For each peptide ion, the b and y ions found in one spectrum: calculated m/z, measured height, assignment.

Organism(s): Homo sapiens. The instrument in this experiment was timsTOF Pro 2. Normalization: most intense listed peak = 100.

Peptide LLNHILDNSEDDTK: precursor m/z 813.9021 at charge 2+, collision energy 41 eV
248.160 100.0 (y2) | 363.187 86.7 (y3) | 478.214 87.3 (y4) | 478.277 90.2 (b4) | 591.361 52.6 (b5)
694.289 45.7 (y6) | 704.445 45.7 (b6) | 808.332 46.2 (y7) | 819.472 79.2 (b7) | 923.359 62.5 (y8)
933.515 33.5 (b8) | 1036.443 69.4 (y9) | 1149.527 50.3 (y10) | 1149.590 5.2 (b10) | 1264.617 23.7 (b11)
1286.586 46.8 (y11) | 1379.644 6.4 (b12)

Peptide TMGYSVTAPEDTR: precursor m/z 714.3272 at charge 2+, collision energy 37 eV
175.119 12.2 (y1) | 276.167 24.9 (y2) | 290.117 20.6 (b3) | 391.194 10.3 (y3) | 453.180 8.2 (b4)
520.236 4.9 (y4) | 540.212 8.8 (b5) | 617.289 60.6 (y5) | 639.281 6.6 (b6) | 688.326 57.5 (y6)
740.328 7.4 (b7) | 789.374 100.0 (y7) | 888.442 16.6 (y8) | 975.474 34.4 (y9) | 1138.537 7.8 (y10)
1195.559 10.0 (y11)

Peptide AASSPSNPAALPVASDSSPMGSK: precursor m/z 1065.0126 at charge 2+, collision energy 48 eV
519.260 77.2 (y5) | 606.292 100.0 (y6) | 615.273 87.0 (b7) | 783.363 65.2 (b9) | 854.400 75.0 (b10)
895.383 73.9 (y9) | 966.420 60.9 (y10) | 967.484 67.4 (b11) | 1064.537 78.3 (b12) | 1065.488 72.8 (y11)
1162.541 42.4 (y12) | 1163.605 48.9 (b13) | 1275.625 53.3 (y13) | 1346.662 92.4 (y14) | 1514.752 85.9 (y16)

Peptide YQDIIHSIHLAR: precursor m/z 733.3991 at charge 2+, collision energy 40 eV
292.129 35.2 (b2) | 359.240 23.3 (y3) | 407.156 28.8 (b3) | 496.299 46.7 (y4) | 520.240 22.5 (b4)
609.383 22.2 (y5) | 696.415 100.0 (y6) | 770.383 27.1 (b6) | 833.474 37.2 (y7) | 857.415 42.1 (b7)
946.558 67.1 (y8) | 970.499 8.4 (b8) | 1059.642 38.9 (y9) | 1174.669 20.8 (y10) | 1220.642 8.4 (b10)

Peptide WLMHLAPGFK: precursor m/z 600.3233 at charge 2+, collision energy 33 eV
300.171 42.6 (b2) | 351.203 35.9 (y3) | 448.255 78.5 (y4) | 519.293 60.2 (y5) | 568.270 35.9 (b4)
632.377 36.3 (y6) | 681.354 42.2 (b5) | 752.391 100.0 (b6) | 769.436 30.7 (y7) | 900.476 25.5 (y8)
906.465 23.5 (b8) | 1013.560 30.7 (y9)

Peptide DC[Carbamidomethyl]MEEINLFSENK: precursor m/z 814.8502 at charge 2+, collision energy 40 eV
276.065 52.6 (b2) | 407.105 40.4 (b3) | 477.230 70.5 (y4) | 536.148 51.3 (b4) | 624.299 83.3 (y5)
665.191 68.6 (b5) | 737.383 69.2 (y6) | 778.275 81.4 (b6) | 851.426 100.0 (y7) | 964.510 55.1 (y8)
1005.402 39.7 (b8) | 1093.552 85.9 (y9) | 1353.635 62.8 (y11)

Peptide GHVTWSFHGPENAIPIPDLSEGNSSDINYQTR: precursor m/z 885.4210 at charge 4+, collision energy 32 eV
276.167 29.9 (y2) | 404.225 32.8 (y3) | 675.305 63.7 (b12^2) | 681.331 50.2 (y5) | 735.826 100.0 (y13^2)
767.365 48.8 (b14^2) | 794.416 34.3 (y6) | 909.442 63.2 (y7) | 996.474 27.4 (y8) | 1035.016 73.6 (b19^2)
1143.053 52.2 (b21^2) | 1171.564 48.3 (b22^2) | 1197.549 42.8 (y10) | 1254.571 4.5 (y11)

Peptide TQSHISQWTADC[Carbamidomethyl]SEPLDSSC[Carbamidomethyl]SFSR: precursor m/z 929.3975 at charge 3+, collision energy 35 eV
454.204 53.1 (b4) | 484.733 62.6 (b8^2) | 535.257 93.9 (b9^2) | 578.259 97.3 (y10^2) | 628.289 62.6 (b11^2)
642.780 99.3 (y11^2) | 654.321 32.6 (b6) | 656.282 6.1 (y5) | 743.314 58.5 (y6) | 766.311 81.0 (y13^2)
782.379 71.4 (b7) | 816.341 67.3 (b14^2) | 823.825 94.6 (y14^2) | 830.346 46.9 (y7) | 859.343 100.0 (y15^2)
864.868 32.6 (b15^2) | 921.410 57.8 (b16^2) | 945.373 56.4 (y8) | 968.458 56.4 (b8) | 978.923 41.5 (b17^2)
1058.457 34.0 (y9) | 1069.506 68.7 (b9) | 1140.543 40.1 (b10) | 1155.510 78.2 (y10) | 1263.021 56.4 (b22^2)
1279.040 58.5 (y22^2) | 1284.552 54.4 (y11)

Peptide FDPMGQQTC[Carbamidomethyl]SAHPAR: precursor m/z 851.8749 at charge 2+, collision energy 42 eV
263.103 31.9 (b2) | 343.209 100.0 (y3) | 480.268 72.1 (y4) | 491.196 31.6 (b4) | 548.217 20.5 (b5)
551.305 41.9 (y5) | 638.337 38.7 (y6) | 676.276 31.9 (b6) | 798.368 74.1 (y7) | 804.334 17.4 (b7)
899.415 37.9 (y8) | 905.382 18.8 (b8) | 1027.474 26.8 (y9) | 1065.413 21.7 (b9) | 1155.532 31.3 (y10)
1212.554 26.2 (y11) | 1343.594 32.2 (y12) | 1360.541 16.2 (b12)

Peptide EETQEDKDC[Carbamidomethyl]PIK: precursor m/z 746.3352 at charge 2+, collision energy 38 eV
259.092 63.4 (b2) | 357.250 100.0 (y3) | 360.140 43.0 (b3) | 517.280 46.4 (y4) | 617.241 34.9 (b5)
632.307 41.7 (y5) | 732.268 24.3 (b6) | 760.402 57.5 (y6) | 875.429 34.9 (y7) | 975.390 35.7 (b8)
1004.472 28.9 (y8) | 1132.530 21.7 (y9) | 1135.421 26.8 (b9) | 1233.578 16.2 (y10) | 1345.558 25.5 (b11)

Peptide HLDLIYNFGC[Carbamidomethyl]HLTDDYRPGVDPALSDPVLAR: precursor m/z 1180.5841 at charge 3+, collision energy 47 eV
479.261 61.7 (b4) | 555.361 75.7 (y5) | 592.345 16.8 (b5) | 781.936 48.6 (y15^2) | 870.504 22.0 (y8)
1016.520 21.0 (b8) | 1038.594 59.3 (y10) | 1234.105 18.7 (y22^2) | 1251.579 82.7 (b21^2) | 1336.150 100.0 (y24^2)